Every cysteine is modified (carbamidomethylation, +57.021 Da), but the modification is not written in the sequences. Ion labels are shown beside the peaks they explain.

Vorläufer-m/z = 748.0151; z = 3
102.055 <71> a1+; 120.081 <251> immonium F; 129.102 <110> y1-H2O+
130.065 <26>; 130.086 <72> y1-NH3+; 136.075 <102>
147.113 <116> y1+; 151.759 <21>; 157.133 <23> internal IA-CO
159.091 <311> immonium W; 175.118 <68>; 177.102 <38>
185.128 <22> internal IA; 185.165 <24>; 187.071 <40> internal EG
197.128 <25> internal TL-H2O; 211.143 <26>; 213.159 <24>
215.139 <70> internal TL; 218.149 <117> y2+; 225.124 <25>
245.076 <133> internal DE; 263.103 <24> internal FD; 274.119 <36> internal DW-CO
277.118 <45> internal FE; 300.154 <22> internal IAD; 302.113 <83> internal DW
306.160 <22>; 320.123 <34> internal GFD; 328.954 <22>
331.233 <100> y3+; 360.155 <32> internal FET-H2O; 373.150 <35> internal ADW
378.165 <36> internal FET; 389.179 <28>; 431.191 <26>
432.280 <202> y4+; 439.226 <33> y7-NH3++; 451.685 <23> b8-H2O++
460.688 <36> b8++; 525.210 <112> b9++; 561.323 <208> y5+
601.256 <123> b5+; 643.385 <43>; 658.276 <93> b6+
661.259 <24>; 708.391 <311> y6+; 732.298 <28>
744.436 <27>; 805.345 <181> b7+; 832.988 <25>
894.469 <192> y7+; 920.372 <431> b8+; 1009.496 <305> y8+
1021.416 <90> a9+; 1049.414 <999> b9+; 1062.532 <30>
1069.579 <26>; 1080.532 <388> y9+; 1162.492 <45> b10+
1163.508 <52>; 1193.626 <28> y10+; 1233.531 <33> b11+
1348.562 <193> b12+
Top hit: EARDEGFDEIADWFETLAK (firm, 99%)
Mods: none
Elemental formula: C100H144N24O35
Calculated mass: 2241.0226 Da
Mass error: +0.4 ppm
Bonds covered: 14 of 18

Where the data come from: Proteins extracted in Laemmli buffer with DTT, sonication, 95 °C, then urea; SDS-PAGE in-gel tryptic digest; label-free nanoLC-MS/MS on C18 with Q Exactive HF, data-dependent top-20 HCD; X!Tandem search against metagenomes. Protein cleavage by trypsin.